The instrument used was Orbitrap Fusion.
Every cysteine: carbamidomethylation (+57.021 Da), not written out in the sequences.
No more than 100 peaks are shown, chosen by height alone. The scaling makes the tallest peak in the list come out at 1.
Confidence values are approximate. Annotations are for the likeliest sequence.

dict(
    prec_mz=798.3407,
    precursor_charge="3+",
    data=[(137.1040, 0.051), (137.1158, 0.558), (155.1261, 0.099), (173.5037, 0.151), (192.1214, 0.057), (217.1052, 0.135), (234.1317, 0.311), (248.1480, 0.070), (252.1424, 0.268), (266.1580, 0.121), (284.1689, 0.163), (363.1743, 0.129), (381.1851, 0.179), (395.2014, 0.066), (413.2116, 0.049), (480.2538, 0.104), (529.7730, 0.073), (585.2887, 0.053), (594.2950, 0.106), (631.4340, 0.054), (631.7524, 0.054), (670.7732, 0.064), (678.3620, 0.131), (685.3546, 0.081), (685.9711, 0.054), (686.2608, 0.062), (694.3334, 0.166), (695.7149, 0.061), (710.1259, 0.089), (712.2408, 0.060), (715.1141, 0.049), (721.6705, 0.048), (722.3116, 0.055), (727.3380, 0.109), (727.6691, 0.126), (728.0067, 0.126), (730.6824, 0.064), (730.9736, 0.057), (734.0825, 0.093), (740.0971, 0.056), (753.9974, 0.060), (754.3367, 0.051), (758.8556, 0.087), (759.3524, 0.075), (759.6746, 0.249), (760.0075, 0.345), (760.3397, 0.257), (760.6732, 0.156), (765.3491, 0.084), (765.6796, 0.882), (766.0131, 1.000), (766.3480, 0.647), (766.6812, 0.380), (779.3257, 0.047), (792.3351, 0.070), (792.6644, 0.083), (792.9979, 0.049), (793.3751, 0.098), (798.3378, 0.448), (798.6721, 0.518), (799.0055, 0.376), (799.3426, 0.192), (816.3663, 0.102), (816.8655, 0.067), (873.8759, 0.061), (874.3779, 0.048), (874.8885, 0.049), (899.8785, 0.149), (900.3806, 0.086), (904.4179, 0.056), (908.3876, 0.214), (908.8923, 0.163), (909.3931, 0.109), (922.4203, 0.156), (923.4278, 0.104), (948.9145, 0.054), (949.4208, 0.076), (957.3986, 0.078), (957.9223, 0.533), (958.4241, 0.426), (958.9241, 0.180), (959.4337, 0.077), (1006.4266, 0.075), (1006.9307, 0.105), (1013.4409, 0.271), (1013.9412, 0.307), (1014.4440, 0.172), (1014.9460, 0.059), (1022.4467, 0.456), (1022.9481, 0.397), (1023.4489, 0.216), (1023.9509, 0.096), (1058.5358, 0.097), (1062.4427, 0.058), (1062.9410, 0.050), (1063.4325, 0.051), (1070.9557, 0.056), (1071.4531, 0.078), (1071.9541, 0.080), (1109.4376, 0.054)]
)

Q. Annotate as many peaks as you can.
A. 137.1158 is y1-18, 155.1261 is y1, 234.1317 is b2-18, 252.1424 is b2, 266.1580 is y2-18, 284.1689 is y2, 363.1743 is b3-18, 381.1851 is b3, 395.2014 is y3-18, 413.2116 is y3, 480.2538 is b4, 529.7730 is y8^2, 585.2887 is y9-18^2, 594.2950 is y9^2, 678.3620 is y5, 694.3334 is y11^2, 758.8556 is y12^2, 759.3524 is y12^2 isotope, 765.6796 is parent-98^3, 766.0131 is parent-98^3 isotope, 766.3480 is parent-98^3 2nd isotope, 766.6812 is parent-98^3 3rd isotope, 779.3257 is b7-98, 792.3351 is parent-18^3, 792.6644 is parent-18^3 isotope, 792.9979 is parent-18^3 2nd isotope, 798.3378 is parent^3, 798.6721 is parent^3 isotope, 799.0055 is parent^3 2nd isotope, 799.3426 is parent^3 3rd isotope, 816.3663 is y13^2, 816.8655 is y13^2 isotope, 873.8759 is y14^2, 874.3779 is y14^2 isotope, 874.8885 is y14^2 2nd isotope, 904.4179 is y7-18, 922.4203 is y7, 923.4278 is y7 isotope, 957.9223 is y16-98^2, 958.4241 is y16-98^2 isotope, 958.9241 is y16-98^2 2nd isotope, 959.4337 is y16-98^2 3rd isotope, 1006.4266 is b17-98^2, 1006.9307 is b17-98^2 isotope, 1022.4467 is y17-98^2, 1022.9481 is y17-98^2 isotope, 1023.4489 is y17-98^2 2nd isotope, 1023.9509 is y17-98^2 3rd isotope, 1058.5358 is y8, 1062.4427 is y17-18^2, 1062.9410 is y17-18^2 isotope, 1063.4325 is y17-18^2 2nd isotope, 1070.9557 is b18-98^2, 1071.4531 is b18-98^2 isotope, 1071.9541 is b18-98^2 2nd isotope

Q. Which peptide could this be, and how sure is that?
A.
#1 DK[Label:13C(6)15N(2)]EVS[Phospho]DDEAEEK[Label:13C(6)15N(2)]EDK[Label:13C(6)15N(2)]EEEK[Label:13C(6)15N(2)] (very high, 99%)

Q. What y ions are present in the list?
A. y1, y2, y3, y5, y7, y8, y9, y11, y12, y13 and y14.

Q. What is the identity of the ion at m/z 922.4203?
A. m/z 922.4203 corresponds to y7, i.e. the last 7 residues (EDKEEEK), charge 1+.

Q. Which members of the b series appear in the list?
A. b2, b3 and b4.

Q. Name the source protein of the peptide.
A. Heat shock protein HSP 90-alpha (HSP90AA1, P07900), residues 227 to 245.